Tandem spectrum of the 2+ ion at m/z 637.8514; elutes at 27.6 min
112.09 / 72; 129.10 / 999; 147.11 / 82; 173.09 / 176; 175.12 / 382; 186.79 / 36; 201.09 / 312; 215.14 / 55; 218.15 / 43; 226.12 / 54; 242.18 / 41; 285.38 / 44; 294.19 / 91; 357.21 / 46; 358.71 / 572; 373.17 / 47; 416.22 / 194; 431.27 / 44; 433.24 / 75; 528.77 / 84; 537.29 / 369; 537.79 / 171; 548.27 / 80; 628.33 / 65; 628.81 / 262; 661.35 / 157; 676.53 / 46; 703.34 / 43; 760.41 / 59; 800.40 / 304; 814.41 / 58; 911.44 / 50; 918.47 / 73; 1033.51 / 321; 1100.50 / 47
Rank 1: LKDSAVLDQSAK
ID confidence: 95%
Modifications: none; Formula: C54H95N15O20; Precursor mass error: +0.4 ppm; Cleavages seen: 8 of 11; From protein: Rab11 family-interacting protein 5 (RAB11FIP5, Q9BXF6); Location: 585-596; Species: Homo sapiens; Observed mass: 1273.688 Da; Residues whose order the peaks leave open: L1-K2, S4-A5, Q9-S10
Matched peaks:
y1 +K 147.11
y2 +A 218.15
y4 +QS 433.24
y5 +D 548.27
y6 +L 661.35
y7 +V 760.41
y9 +SA 918.47
y10 +D 1033.51
b2 +LK 242.18
b3 +D 357.21
y1-H2O 129.10
y4-NH3 416.22
y8-NH3 814.41
internal DSAV 373.17

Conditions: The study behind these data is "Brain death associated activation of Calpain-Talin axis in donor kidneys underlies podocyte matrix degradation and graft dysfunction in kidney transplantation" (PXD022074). Sample from Homo sapiens. Sample conditions: run type: fraction series; material: kidney cortex biopsy, pooled; fraction: gel slice 05. The peptides come from proteins digested with trypsin. Spectra were acquired on Q Exactive HF.